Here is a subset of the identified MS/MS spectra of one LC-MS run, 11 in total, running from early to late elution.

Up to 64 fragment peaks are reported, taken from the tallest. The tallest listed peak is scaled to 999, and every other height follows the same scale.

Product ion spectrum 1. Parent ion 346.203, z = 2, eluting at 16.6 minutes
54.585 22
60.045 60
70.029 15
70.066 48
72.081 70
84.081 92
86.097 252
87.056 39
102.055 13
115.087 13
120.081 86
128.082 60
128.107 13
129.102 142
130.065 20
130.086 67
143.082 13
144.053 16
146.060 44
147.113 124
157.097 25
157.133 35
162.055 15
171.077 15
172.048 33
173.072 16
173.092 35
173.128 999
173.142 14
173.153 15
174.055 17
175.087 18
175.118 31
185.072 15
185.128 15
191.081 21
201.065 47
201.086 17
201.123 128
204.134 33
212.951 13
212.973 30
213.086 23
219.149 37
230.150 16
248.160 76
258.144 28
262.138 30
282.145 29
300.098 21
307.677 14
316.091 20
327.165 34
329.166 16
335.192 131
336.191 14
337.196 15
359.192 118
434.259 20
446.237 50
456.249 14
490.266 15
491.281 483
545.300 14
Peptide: SLGVSTK, 95%
PTMs: none; Elemental formula: C29H54N8O11; Backbone bonds with an ion: 5 of 6; Protein: Lysophospholipase-like protein 1 (LYPLAL1, F6RC73); Organism: Bos taurus
Interpreted peaks:
| m/z | ion |
|---|---|
| 147.113 | y1 |
| 248.160 | y2 |
| 335.192 | y3 |
| 434.259 | y4 |
| 491.281 | y5 |
| 201.123 | b2 |
| 258.144 | b3 |
| 129.102 | y1-18 |
| 130.086 | y1-17 |
| 60.045 | a1 |
| 173.128 | a2 |
| 230.150 | a3 |
| 337.196 | parent-18^2 |
| 157.097 | int GV |
| 72.081 | V immonium |
| 84.081 | K-17 immonium |
| 86.097 | L/I immonium |

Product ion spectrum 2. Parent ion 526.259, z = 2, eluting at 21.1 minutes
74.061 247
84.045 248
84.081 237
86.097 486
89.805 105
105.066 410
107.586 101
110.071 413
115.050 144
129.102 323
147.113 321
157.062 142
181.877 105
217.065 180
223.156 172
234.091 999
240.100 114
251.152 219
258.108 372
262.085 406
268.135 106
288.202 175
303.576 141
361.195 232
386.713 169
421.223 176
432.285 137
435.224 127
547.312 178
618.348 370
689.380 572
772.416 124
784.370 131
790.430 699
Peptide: SC[Propionamide]TAADATLK, 99%
PTMs: propionamide on C2; Elemental formula: C42H74N12O17S; Backbone bonds with an ion: 6 of 9; Protein: Ubiquitin-like modifier-activating enzyme 6 (UBA6, A4FV03); Organism: Bos taurus
Interpreted peaks:
| m/z | ion |
|---|---|
| 147.113 | y1 |
| 432.285 | y4 |
| 547.312 | y5 |
| 618.348 | y6 |
| 689.380 | y7 |
| 790.430 | y8 |
| 262.085 | b2 |
| 129.102 | y1-18 |
| 772.416 | y8-18 |
| 386.713 | y8-18^2 |
| 234.091 | a2 |
| 258.108 | int AAD |
| 74.061 | T immonium |
| 84.081 | K-17 immonium |
| 86.097 | L/I immonium |

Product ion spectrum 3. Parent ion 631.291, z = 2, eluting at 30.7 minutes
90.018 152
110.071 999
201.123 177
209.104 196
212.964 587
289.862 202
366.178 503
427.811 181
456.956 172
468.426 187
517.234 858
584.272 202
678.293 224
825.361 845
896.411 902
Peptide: DLHAFQC[Propionamide]SNR, 90%
PTMs: propionamide on C7; Elemental formula: C52H80N18O17S; Backbone bonds with an ion: 4 of 9; Protein: Phenazine biosynthesis-like domain-containing protein (PBLD, Q2HJF4); Organism: Bos taurus
Interpreted peaks:
| m/z | ion |
|---|---|
| 678.293 | y5 |
| 825.361 | y6 |
| 896.411 | y7 |
| 517.234 | y8^2 |
| 366.178 | b3 |
| 584.272 | b5 |
| 201.123 | a2 |
| 209.104 | int HA |
| 110.071 | H immonium |

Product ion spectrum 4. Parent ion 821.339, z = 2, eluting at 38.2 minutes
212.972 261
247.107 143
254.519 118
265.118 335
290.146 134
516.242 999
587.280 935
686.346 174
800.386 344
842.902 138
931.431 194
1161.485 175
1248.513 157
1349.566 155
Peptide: EYTSDDMNVAPEDR, 99%
PTMs: none; Elemental formula: C66H100N18O29S; Backbone bonds with an ion: 9 of 13; Protein: Brefeldin A-inhibited guanine nucleotide-exchange protein 1 (ARFGEF1, O46382); Organism: Bos taurus
Interpreted peaks:
| m/z | ion |
|---|---|
| 290.146 | y2 |
| 516.242 | y4 |
| 587.280 | y5 |
| 686.346 | y6 |
| 800.386 | y7 |
| 931.431 | y8 |
| 1161.485 | y10 |
| 1248.513 | y11 |
| 1349.566 | y12 |
| 265.118 | a2 |

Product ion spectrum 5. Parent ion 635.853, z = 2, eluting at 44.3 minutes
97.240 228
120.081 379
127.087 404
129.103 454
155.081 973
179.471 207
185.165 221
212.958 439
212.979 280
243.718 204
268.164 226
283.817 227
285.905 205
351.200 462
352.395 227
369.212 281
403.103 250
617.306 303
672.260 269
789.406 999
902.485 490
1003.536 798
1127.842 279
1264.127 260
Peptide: GPLTISAQENIK, 90%
PTMs: none; Elemental formula: C55H95N15O19; Backbone bonds with an ion: 4 of 11; Protein: Intersectin-1 (ITSN1, A0A3Q1LQU1); Organism: Bos taurus
Interpreted peaks:
| m/z | ion |
|---|---|
| 789.406 | y7 |
| 902.485 | y8 |
| 1003.536 | y9 |
| 155.081 | b2 |
| 268.164 | b3 |
| 369.212 | b4 |
| 129.103 | y1-18 |
| 351.200 | b4-18 |
| 127.087 | a2 |

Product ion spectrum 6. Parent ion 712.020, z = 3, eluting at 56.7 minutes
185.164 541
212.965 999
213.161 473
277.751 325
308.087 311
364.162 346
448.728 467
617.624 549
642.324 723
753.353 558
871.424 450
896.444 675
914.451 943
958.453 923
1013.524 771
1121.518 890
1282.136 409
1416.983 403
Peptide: IEDREGITVYSTQFGGYAK, 90%
PTMs: none; Elemental formula: C95H144N24O32; Backbone bonds with an ion: 5 of 18
Interpreted peaks:
| m/z | ion |
|---|---|
| 642.324 | y6 |
| 871.424 | y8 |
| 958.453 | y9 |
| 1121.518 | y10 |
| 914.451 | b8 |
| 1013.524 | b9 |
| 753.353 | y7-17 |
| 896.444 | b8-18 |
| 448.728 | b8-18^2 |

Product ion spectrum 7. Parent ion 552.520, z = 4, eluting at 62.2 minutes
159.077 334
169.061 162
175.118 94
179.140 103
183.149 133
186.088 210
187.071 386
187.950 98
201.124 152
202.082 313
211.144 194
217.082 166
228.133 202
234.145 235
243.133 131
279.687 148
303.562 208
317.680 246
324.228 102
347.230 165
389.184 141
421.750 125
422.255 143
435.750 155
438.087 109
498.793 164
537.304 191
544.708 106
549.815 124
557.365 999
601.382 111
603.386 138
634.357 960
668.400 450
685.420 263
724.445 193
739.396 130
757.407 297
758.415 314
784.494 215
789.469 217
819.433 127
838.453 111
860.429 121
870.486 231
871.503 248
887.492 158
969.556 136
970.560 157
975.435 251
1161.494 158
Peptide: GEDGYGFHLNAVQGQPGSFVK, 90%
PTMs: none; Elemental formula: C99H143N27O31; Backbone bonds with an ion: 5 of 20; Protein: PDZ domain containing 1 (PDZK1, A0A452DI72); Organism: Bos taurus
Interpreted peaks:
| m/z | ion |
|---|---|
| 537.304 | y5 |
| 634.357 | y6 |
| 317.680 | y6^2 |
| 819.433 | y8 |
| 187.071 | b2 |
| 1161.494 | b11 |
| 169.061 | b2-18 |
| 159.077 | a2 |
| 389.184 | int PGSF |

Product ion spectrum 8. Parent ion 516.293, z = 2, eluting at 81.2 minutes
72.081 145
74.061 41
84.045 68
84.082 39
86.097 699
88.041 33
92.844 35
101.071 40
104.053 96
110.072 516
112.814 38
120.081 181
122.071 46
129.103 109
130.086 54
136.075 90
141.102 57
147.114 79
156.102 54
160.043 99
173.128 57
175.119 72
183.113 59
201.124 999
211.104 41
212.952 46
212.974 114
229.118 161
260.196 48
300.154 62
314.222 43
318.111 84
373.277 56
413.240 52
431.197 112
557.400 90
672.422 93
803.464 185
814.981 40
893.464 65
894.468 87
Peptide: DIMDALILK, 99%
PTMs: none; Elemental formula: C46H82N10O14S; Backbone bonds with an ion: 6 of 8; Protein: Leucine rich repeat containing 47 (LRRC47, A0AAA9TA93); Organism: Bos taurus
Interpreted peaks:
| m/z | ion |
|---|---|
| 147.114 | y1 |
| 260.196 | y2 |
| 373.277 | y3 |
| 557.400 | y5 |
| 672.422 | y6 |
| 803.464 | y7 |
| 229.118 | b2 |
| 129.103 | y1-18 |
| 130.086 | y1-17 |
| 211.104 | b2-18 |
| 88.041 | a1 |
| 201.124 | a2 |
| 300.154 | int DAL |
| 318.111 | int MDA |
| 413.240 | int DALI |
| 431.197 | int IMDA |
| 84.082 | K-17 immonium |
| 86.097 | L/I immonium |
| 104.053 | M immonium |

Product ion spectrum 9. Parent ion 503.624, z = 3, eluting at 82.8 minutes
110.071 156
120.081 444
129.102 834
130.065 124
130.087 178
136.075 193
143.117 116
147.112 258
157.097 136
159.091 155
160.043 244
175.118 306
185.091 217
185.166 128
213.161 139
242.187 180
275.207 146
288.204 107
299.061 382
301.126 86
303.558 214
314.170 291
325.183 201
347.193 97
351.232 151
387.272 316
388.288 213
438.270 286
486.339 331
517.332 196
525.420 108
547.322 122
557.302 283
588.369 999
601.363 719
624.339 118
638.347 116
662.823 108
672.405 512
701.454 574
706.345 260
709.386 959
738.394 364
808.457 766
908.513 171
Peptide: NPILWNVADVVIR, 99%
PTMs: none; Elemental formula: C70H113N19O18; Backbone bonds with an ion: 10 of 12; Protein: Dolichyl-diphosphooligosaccharide--protein glycosyltransferase subunit 2 (RPN2, Q3SZI6); Organism: Bos taurus
Interpreted peaks:
| m/z | ion |
|---|---|
| 175.118 | y1 |
| 288.204 | y2 |
| 387.272 | y3 |
| 486.339 | y4 |
| 601.363 | y5 |
| 672.405 | y6 |
| 325.183 | b3 |
| 438.270 | b4 |
| 624.339 | b5 |
| 738.394 | b6 |
| 908.513 | b8 |
| 314.170 | int DVV |
| 159.091 | W immonium |

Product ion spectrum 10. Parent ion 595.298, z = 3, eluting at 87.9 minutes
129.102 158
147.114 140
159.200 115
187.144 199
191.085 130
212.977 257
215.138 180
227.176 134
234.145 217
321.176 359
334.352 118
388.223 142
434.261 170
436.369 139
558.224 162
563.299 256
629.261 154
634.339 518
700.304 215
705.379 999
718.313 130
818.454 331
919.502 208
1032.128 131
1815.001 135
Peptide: ESMLDAAFTLAAEISSK, 99%
PTMs: none; Elemental formula: C77H126N18O28S; Backbone bonds with an ion: 10 of 16
Interpreted peaks:
| m/z | ion |
|---|---|
| 147.114 | y1 |
| 234.145 | y2 |
| 321.176 | y3 |
| 434.261 | y4 |
| 563.299 | y5 |
| 634.339 | y6 |
| 705.379 | y7 |
| 818.454 | y8 |
| 919.502 | y9 |
| 718.313 | b7 |
| 129.102 | y1-18 |
| 558.224 | b5-18 |
| 629.261 | b6-18 |
| 700.304 | b7-18 |
| 187.144 | int TL-28 |
| 215.138 | int TL |

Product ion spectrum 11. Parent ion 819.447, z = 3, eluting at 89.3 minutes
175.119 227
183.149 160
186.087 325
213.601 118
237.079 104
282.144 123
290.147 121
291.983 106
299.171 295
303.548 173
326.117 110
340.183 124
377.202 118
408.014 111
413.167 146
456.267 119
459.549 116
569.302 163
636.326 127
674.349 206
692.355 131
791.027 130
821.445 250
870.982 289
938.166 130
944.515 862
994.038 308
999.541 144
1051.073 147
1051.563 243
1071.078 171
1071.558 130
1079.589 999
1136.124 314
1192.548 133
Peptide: NALGNVFVSQLLEALAQLREDR, 90%
PTMs: none; Elemental formula: C107H178N32O34; Backbone bonds with an ion: 9 of 21; Protein: Enoyl-CoA hydratase domain-containing protein 2, mitochondrial (ECHDC2, Q2TBT3); Organism: Bos taurus
Interpreted peaks:
| m/z | ion |
|---|---|
| 175.119 | y1 |
| 290.147 | y2 |
| 821.445 | y14^2 |
| 870.982 | y15^2 |
| 944.515 | y16^2 |
| 994.038 | y17^2 |
| 1051.073 | y18^2 |
| 1079.589 | y19^2 |
| 1136.124 | y20^2 |
| 186.087 | b2 |
| 299.171 | b3 |
| 569.302 | b6 |
| 1071.078 | y19-17^2 |
| 282.144 | b3-17 |

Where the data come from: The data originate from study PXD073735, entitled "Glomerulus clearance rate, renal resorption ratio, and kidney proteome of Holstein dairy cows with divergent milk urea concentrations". Species of origin: Bos taurus. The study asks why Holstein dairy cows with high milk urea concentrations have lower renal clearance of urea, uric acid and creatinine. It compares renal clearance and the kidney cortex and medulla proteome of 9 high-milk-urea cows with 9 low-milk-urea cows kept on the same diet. Recorded for this sample: strain: German Holstein; material: kidney cortex and medulla; medium: total mixed ration, 15% crude protein. Protease for the digest: trypsin. Measurements were performed with Q Exactive HF as the instrument.